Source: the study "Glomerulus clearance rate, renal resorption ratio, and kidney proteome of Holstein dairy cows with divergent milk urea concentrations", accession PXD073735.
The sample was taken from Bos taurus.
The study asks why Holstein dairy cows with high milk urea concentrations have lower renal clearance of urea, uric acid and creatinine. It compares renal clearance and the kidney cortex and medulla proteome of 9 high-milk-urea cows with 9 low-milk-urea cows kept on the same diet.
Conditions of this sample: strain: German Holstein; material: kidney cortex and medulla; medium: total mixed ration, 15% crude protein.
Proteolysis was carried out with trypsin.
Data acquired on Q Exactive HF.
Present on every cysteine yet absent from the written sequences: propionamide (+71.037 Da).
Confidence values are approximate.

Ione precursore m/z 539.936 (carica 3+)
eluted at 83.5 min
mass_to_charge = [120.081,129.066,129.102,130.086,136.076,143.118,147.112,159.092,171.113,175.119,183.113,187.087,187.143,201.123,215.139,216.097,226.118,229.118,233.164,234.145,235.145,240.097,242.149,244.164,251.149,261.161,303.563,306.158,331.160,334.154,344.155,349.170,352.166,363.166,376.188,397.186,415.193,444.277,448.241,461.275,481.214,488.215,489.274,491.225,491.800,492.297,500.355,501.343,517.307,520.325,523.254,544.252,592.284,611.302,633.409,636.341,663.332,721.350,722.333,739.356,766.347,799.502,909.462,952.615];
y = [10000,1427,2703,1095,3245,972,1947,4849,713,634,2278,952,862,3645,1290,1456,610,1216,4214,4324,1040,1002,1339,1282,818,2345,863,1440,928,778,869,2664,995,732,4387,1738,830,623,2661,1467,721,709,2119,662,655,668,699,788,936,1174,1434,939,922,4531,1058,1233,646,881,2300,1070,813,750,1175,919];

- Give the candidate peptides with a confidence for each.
  #1 EVWFFGLQYVDSK: 0.99

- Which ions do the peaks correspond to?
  {"y1": 147.112, "y2": 234.145, "y3": 349.170, "y4": 448.241, "y5": 611.302, "y5^2": 306.158, "y6": 739.356, "y8": 909.462, "b2": 229.118, "b3": 415.193, "b6": 766.347, "y1-18": 129.102, "y1-17": 130.086, "y3-18": 331.160, "y6-18": 721.350, "y6-17": 722.333, "b3-18": 397.186, "b4-18": 544.252, "a2": 201.123, "internal-GL-28": 143.118, "internal-GL": 171.113, "internal-LQ": 242.149, "internal-WF": 334.154, "internal-FFG": 352.166, "imm F": 120.081, "imm Y": 136.076, "imm W": 159.092}